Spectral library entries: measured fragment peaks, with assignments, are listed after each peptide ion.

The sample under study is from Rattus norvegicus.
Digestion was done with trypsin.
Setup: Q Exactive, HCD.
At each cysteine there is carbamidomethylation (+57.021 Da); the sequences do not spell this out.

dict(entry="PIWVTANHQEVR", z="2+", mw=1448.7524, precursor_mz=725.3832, masses=np.array([141.102, 147.112, 157.061, 158.092, 159.077, 159.092, 167.093, 175.119, 183.112, 183.149, 185.092, 186.125, 188.151, 197.129, 199.072, 201.123, 204.135, 211.109, 211.144, 213.034, 217.134, 223.155, 235.106, 241.133, 245.077, 248.071, 253.093, 258.160, 262.084, 268.167, 269.126, 272.173, 274.187, 286.103, 286.155, 288.203, 300.171, 306.159, 372.227, 379.213, 387.203, 397.223, 403.227, 466.241, 468.298, 477.740, 496.292, 527.275, 531.286, 578.308, 579.319, 611.797, 620.315, 650.374, 668.351, 676.857, 678.319, 686.799, 711.714, 717.365, 765.360, 782.391, 847.415, 853.428, 854.441, 897.410, 910.444, 919.450, 937.447, 948.420, 949.408, 954.247, 954.473, 961.459, 1019.492, 1039.403, 1053.541, 1086.506, 1176.557, 1215.578, 1221.576, 1222.576, 1223.596, 1239.621, 1352.691]), heights=np.array([4, 5, 5, 3, 4, 41, 7, 19, 2, 88, 3, 3, 2, 3, 3, 11, 3, 3, 64, 3, 3, 3, 3, 4, 3, 3, 8, 20, 3, 2, 3, 3, 22, 5, 9, 5, 6, 5, 4, 3, 5, 49, 6, 4, 6, 8, 15, 4, 10, 3, 3, 6, 14, 3, 15, 4, 12, 4, 3, 4, 3, 22, 4, 26, 11, 4, 3, 4, 7, 5, 3, 4, 100, 6, 3, 10, 50, 3, 3, 3, 4, 9, 5, 63, 4]), ion=["", "", "", "y1-NH3+", "", "W immonium", "", "y1+", "internal-VT-H2O", "a2+", "", "", "", "", "", "internal-VT", "", "", "b2+", "", "", "", "", "", "", "", "", "internal-WV-CO", "", "", "", "internal-IW-CO", "y2+", "", "internal-WV", "", "internal-IW", "", "", "b3-H2O+", "internal-WVT", "b3+", "y3+", "", "a4+", "y8++", "b4+", "y9++", "y4+", "", "", "y10-NH3++", "y10++", "", "y5+", "y11++", "", "", "", "", "y6-NH3+", "y6+", "", "y7+", "", "", "", "", "y8-NH3+", "", "", "", "y8+", "", "", "", "y9+", "", "", "", "", "", "", "y10+", ""])
Certainty: 0.99

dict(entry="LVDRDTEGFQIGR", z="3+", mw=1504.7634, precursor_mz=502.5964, masses=np.array([141.102, 143.118, 147.077, 147.113, 149.045, 157.110, 157.134, 158.092, 159.077, 159.092, 165.103, 167.055, 169.097, 170.059, 171.114, 173.129, 175.072, 175.119, 177.103, 181.098, 185.165, 186.125, 187.144, 189.087, 197.129, 198.088, 199.180, 201.124, 204.135, 205.099, 211.144, 213.160, 214.156, 215.114, 215.138, 217.099, 227.103, 228.137, 232.140, 234.124, 234.147, 240.134, 244.169, 250.129, 251.103, 257.160, 258.145, 260.197, 272.175, 275.171, 276.167, 288.203, 299.062, 300.170, 300.794, 303.179, 311.172, 339.165, 344.976, 345.224, 355.203, 357.191, 359.028, 390.216, 415.037, 452.721, 456.256, 468.263, 473.283, 485.279, 547.280, 589.257, 589.807, 590.298, 615.352, 616.365, 617.256, 620.353, 638.803, 647.313, 674.273, 677.376, 688.339, 696.850, 700.366, 716.329, 727.390, 744.425, 759.370, 773.354, 792.385, 801.427, 806.417, 829.414, 830.407, 886.429, 901.480, 1001.576, 1002.558, 1033.500]), heights=np.array([24, 23, 14, 53, 15, 7, 11, 31, 13, 15, 9, 12, 8, 7, 7, 8, 13, 100, 19, 7, 74, 14, 8, 8, 20, 11, 10, 21, 92, 9, 8, 19, 6, 15, 16, 13, 9, 15, 54, 20, 11, 15, 9, 8, 10, 9, 18, 12, 38, 9, 23, 85, 47, 22, 22, 8, 8, 8, 9, 81, 7, 9, 7, 32, 12, 7, 32, 10, 78, 13, 8, 8, 14, 9, 12, 15, 10, 19, 10, 60, 8, 50, 10, 25, 12, 10, 19, 10, 11, 12, 8, 19, 10, 10, 11, 70, 9, 10, 9, 25]), ion=["", "", "", "", "", "y1-H2O+", "", "y1-NH3+", "", "", "", "", "", "", "", "", "", "y1+", "", "", "a2+", "", "", "", "", "", "", "", "", "", "", "b2+", "", "y2-NH3+", "", "", "", "", "y2+", "", "", "", "", "", "", "", "", "", "", "", "", "", "", "", "", "", "", "", "", "y3+", "", "", "", "", "", "", "y4-NH3+", "", "y4+", "", "", "", "y10++", "", "", "", "", "y5+", "y11-NH3++", "y11++", "", "y6+", "y12-NH3++", "y12++", "b6+", "", "", "", "", "", "", "", "y7+", "b7+", "", "b8+", "", "", "", "b9+"])
Certainty: 0.99